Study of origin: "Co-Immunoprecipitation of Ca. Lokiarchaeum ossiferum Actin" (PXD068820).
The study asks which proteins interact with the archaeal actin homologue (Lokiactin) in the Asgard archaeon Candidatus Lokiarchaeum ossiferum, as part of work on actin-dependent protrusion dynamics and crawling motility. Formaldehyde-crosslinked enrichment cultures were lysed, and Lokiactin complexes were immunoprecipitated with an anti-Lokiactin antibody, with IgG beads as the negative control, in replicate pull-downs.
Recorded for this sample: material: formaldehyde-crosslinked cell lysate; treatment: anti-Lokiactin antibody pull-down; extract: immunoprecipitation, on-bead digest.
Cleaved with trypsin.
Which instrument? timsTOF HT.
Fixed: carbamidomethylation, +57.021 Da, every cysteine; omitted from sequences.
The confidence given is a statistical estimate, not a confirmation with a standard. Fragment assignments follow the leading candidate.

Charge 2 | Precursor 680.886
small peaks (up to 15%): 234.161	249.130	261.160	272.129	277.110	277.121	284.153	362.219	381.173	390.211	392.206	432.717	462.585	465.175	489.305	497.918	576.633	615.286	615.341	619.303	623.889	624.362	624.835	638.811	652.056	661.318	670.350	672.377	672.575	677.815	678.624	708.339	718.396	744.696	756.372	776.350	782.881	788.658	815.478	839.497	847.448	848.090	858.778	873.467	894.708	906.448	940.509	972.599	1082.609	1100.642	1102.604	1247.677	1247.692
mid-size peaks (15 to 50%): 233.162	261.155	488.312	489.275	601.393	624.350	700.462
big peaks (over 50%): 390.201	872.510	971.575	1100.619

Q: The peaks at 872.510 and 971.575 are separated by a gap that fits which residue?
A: Delta = 99.065; match: valine (V) (residue mass 99.068).

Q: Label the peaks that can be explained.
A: 488.312 is y4 | 601.393 is y5 | 700.462 is y6 | 815.478 is y7 | 872.510 is y8 | 971.575 is y9 | 1100.619 is y10 | 1247.692 is y11 | 624.350 is y11²⁺ | 261.160 is b2 | 390.201 is b3 | 489.275 is b4 | 661.318 is b6 | 873.467 is b8 | 1082.609 is y10-H2O | 615.341 is y11-H2O²⁺ | 233.162 is a2 | 672.377 is precursor-NH3²⁺ | 277.121 is int FE

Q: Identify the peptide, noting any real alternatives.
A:
1) LFEVGDVILLDK	confident